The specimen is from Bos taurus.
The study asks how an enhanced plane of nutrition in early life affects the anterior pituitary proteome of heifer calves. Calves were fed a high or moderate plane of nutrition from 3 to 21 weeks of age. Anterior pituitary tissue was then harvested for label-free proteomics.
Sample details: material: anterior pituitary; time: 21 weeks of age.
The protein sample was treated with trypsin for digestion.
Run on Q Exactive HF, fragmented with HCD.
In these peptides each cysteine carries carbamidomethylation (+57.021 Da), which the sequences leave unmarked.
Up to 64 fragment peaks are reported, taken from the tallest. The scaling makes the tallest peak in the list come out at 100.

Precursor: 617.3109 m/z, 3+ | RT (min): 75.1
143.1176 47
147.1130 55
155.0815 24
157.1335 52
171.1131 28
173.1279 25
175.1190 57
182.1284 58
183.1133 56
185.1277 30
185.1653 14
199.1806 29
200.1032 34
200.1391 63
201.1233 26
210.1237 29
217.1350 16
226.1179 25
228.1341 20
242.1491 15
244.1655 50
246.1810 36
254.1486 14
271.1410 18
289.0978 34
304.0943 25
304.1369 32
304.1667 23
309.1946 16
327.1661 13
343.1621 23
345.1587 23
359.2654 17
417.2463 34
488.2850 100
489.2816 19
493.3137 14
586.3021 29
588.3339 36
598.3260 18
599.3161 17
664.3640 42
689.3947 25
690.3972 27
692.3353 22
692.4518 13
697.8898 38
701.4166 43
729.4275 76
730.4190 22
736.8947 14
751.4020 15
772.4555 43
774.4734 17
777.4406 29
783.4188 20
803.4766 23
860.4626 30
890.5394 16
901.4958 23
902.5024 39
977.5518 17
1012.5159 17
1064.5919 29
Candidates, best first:
1. ALCQITDSTMLQAIER (very strong)
Calculated mass: 1848.9074 Da
Mass error: +1.9 ppm
Backbone bonds with an ion: 9 of 15
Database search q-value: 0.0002
Precursor neutral mass: 1848.911 Da
Fragment assignments:
143.1176 47 none
147.1130 55 none
155.0815 24 none
157.1335 52 a2
171.1131 28 none
173.1279 25 none
175.1190 57 y1
182.1284 58 none
183.1133 56 none
185.1277 30 b2
185.1653 14 none
199.1806 29 none
200.1032 34 none
200.1391 63 none
201.1233 26 none
210.1237 29 none
217.1350 16 none
226.1179 25 none
228.1341 20 none
242.1491 15 none
244.1655 50 none
246.1810 36 none
254.1486 14 none
271.1410 18 none
289.0978 34 none
304.0943 25 none
304.1369 32 none
304.1667 23 y2
309.1946 16 none
327.1661 13 none
343.1621 23 none
345.1587 23 b3
359.2654 17 none
417.2463 34 y3
488.2850 100 y4
489.2816 19 none
493.3137 14 none
586.3021 29 b5
588.3339 36 none
598.3260 18 y5-H2O
599.3161 17 y5-NH3
664.3640 42 none
689.3947 25 none
690.3972 27 none
692.3353 22 none
692.4518 13 none
697.8898 38 none
701.4166 43 none
729.4275 76 y6
730.4190 22 none
736.8947 14 none
751.4020 15 none
772.4555 43 none
774.4734 17 none
777.4406 29 none
783.4188 20 none
803.4766 23 none
860.4626 30 y7
890.5394 16 none
901.4958 23 none
902.5024 39 none
977.5518 17 none
1012.5159 17 none
1064.5919 29 none
Looks chimeric with: QVVKPPGLQEAINDLVK, charge 3, m/z 616.69; its peaks: y1 at 147.1130, b2 at 228.1341, y2 at 246.1810, y3 at 359.2654, y5 at 588.3339, y6 at 701.4166, y7 at 772.4555, y8 at 901.4958